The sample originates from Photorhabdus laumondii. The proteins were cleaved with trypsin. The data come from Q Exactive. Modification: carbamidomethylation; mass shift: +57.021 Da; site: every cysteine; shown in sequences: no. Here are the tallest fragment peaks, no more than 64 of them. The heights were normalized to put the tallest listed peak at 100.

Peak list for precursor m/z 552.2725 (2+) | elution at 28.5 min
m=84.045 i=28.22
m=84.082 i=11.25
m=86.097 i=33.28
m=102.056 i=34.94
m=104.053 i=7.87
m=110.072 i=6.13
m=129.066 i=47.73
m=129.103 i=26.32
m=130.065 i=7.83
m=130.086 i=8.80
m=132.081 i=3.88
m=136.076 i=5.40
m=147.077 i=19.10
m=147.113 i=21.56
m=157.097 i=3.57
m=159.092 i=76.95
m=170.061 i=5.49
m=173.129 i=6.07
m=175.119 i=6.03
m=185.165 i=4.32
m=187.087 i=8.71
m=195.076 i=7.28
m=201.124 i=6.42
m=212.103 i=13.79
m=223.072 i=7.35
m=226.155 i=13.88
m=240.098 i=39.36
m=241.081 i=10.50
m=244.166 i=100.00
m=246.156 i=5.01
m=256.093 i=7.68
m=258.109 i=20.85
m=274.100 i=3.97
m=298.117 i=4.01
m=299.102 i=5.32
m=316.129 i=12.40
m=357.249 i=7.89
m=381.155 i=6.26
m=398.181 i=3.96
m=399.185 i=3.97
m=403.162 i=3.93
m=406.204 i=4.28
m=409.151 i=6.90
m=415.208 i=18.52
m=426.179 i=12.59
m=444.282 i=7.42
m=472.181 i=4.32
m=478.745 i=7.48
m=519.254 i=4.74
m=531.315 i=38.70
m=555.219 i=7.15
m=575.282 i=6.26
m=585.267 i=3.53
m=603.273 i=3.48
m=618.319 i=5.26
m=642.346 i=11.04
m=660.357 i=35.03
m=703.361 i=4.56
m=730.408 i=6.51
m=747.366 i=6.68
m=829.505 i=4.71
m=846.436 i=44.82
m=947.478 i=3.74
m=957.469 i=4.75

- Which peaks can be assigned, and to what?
  147.113,y1
244.166,y2
357.249,y3
444.282,y4
531.315,y5
660.357,y6
846.436,y7
258.109,b2
129.103,y1-H2O
130.086,y1-NH3
226.155,y2-H2O
642.346,y6-H2O
415.208,y7-NH3^2
478.745,y8-H2O^2
240.098,b2-H2O
241.081,b2-NH3
426.179,b3-H2O
555.219,b4-H2O
102.056,a1
173.129,internal SL-CO
201.124,internal SL
298.117,internal WE-H2O
316.129,internal WE
403.162,internal WES
84.045,imm. E-H2O
84.082,imm. K-NH3
86.097,imm. L/I
159.092,imm. W

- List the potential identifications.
  EQWESSLPK, 0.99

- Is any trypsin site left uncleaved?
  Zero.